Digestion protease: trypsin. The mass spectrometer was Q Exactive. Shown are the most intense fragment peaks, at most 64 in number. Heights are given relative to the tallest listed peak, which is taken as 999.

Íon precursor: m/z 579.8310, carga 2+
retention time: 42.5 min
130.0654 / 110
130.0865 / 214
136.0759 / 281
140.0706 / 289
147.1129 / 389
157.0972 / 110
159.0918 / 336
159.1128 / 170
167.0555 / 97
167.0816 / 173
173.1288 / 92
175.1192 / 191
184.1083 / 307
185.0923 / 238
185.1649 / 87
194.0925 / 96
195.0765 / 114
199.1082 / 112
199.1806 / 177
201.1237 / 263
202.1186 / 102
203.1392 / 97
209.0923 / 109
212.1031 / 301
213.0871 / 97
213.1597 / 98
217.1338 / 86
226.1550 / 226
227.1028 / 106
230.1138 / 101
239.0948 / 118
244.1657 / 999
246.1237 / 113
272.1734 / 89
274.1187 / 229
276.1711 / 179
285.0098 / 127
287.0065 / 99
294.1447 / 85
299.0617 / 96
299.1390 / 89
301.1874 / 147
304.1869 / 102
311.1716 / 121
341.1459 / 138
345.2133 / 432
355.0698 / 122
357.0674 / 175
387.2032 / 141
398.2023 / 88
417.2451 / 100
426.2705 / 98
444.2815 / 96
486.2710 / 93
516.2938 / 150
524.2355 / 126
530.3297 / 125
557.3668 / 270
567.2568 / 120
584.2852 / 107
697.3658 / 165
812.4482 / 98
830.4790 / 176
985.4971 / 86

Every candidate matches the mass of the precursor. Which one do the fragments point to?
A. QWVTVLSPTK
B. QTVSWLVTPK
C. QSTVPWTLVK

QTVSWLVTPK, labeled B. Matched b and y ions stand at 2 for A, 7 for B and 1 for C.

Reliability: confident
Marked peaks:
| m/z | ion |
|---|---|
| 130.0865 | y1-NH3 |
| 147.1129 | y1 |
| 159.0918 | Imm-W |
| 202.1186 | a2 |
| 212.1031 | b2-H2O |
| 213.0871 | b2-NH3 |
| 226.1550 | y2-H2O |
| 230.1138 | b2 |
| 244.1657 | y2 |
| 301.1874 | a3 |
| 311.1716 | b3-H2O |
| 345.2133 | y3 |
| 387.2032 | internal SWL |
| 398.2023 | b4-H2O |
| 426.2705 | y4-H2O |
| 444.2815 | y4 |
| 486.2710 | internal VSWL |
| 557.3668 | y5 |
| 584.2852 | b5-H2O |
| 697.3658 | b6-H2O |
| 830.4790 | y7 |